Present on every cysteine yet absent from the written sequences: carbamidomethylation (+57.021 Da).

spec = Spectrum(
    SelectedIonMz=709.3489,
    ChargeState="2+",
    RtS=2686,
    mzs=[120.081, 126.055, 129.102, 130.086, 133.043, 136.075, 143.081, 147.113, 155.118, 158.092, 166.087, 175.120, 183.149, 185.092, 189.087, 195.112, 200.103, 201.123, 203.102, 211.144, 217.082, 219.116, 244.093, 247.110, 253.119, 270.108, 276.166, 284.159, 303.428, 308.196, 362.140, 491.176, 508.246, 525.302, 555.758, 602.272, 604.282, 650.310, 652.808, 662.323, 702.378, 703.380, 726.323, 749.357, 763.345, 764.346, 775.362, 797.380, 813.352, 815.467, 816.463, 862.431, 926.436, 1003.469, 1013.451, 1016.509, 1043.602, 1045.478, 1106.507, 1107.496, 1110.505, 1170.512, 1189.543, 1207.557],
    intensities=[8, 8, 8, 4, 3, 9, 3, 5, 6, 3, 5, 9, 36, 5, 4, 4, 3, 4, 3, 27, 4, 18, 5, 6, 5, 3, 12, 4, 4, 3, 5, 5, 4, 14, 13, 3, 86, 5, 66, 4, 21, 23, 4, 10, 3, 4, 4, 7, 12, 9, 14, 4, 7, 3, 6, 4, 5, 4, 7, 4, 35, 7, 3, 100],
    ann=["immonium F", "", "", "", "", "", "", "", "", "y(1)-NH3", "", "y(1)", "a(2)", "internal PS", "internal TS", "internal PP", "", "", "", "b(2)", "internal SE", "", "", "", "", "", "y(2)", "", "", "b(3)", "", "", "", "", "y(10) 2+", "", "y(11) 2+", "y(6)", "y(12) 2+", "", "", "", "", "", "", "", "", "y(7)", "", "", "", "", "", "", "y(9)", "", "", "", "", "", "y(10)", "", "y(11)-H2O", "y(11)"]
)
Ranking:
#1 LPPPSEFGTSETR (99%)
Mods: none
Formula: C62H96N16O22
Monoisotopic mass: 1416.6885 Da
Share of listed intensity explained: 60%
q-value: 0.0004
Precursor neutral mass: 1416.683 Da
Order taken from the database: S5-E6, G8-E11

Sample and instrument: The enzyme used for digestion was trypsin. MS2 fragmentation method: HCD.